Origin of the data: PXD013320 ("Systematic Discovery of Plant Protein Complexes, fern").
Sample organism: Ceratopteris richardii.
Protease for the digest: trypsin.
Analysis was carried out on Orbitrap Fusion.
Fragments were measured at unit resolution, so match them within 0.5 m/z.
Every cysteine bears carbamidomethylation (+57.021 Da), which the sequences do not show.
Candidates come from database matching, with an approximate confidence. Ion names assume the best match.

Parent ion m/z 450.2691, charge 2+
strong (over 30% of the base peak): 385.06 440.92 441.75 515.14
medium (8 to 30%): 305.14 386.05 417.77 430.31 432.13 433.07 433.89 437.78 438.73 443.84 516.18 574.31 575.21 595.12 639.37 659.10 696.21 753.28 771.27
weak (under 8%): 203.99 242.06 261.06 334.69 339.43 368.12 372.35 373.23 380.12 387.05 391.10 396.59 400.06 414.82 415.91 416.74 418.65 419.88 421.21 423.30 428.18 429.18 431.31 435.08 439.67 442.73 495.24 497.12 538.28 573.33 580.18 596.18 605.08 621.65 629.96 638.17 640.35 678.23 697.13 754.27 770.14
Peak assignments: 203.99 is y2+; 305.14 is y3+; 515.14 is y5+; 385.06 is b3+; 595.12 is b5+; 696.21 is b6+; 753.28 is b7+; 400.06 is y4-H2O+; 497.12 is y5-H2O+; 368.12 is b3-NH3+; 678.23 is b6-H2O+; 242.06 is a2+; 440.92 is prec-H2O++; 386.05 is b3+ iso1; 516.18 is y5+ iso1; 596.18 is b5+ iso1; 697.13 is b6+ iso1; 754.27 is b7+ iso1
Shortlist:
1. RLDPLTGK: 0.99
Modifications: none
Molecular formula: C39H70N12O12
Calculated mass: 898.5236 Da
Intensity explained: 49%
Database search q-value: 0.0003
Residues whose order the peaks leave open: R1-D3, P4-L5